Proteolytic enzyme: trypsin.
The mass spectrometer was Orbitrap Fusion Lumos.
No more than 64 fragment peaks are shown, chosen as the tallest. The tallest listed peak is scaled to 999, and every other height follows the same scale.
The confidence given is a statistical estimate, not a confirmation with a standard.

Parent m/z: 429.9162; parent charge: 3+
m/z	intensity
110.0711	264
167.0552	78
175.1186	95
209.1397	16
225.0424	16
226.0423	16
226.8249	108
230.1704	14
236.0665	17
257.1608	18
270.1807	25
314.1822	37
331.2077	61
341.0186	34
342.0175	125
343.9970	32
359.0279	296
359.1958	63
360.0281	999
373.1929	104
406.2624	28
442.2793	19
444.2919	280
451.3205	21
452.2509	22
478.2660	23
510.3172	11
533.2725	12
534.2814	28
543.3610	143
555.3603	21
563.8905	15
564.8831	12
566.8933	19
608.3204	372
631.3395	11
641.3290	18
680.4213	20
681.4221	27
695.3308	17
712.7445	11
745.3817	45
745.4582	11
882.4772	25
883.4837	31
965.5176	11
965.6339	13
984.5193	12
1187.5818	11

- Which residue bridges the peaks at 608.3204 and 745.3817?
  The spacing comes out at 137.0613. That corresponds to histidine (H), residue mass 137.0589.

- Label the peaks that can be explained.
  110.0711 immonium H | 175.1186 y1 | 257.1608 y2-17 | 270.1807 int. VLG | 314.1822 y3-17 | 331.2077 y3 | 373.1929 b4^2+ | 406.2624 b1 | 444.2919 y4 | 543.3610 y5 | 608.3204 b3 | 680.4213 y6 | 745.3817 b4 | 882.4772 y8

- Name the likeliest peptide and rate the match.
  [TMTpro]-TSDHVLGVR (almost certain, 99%)

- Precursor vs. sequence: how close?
  The calculated m/z comes out at 429.9162, for an error of 0.0 ppm.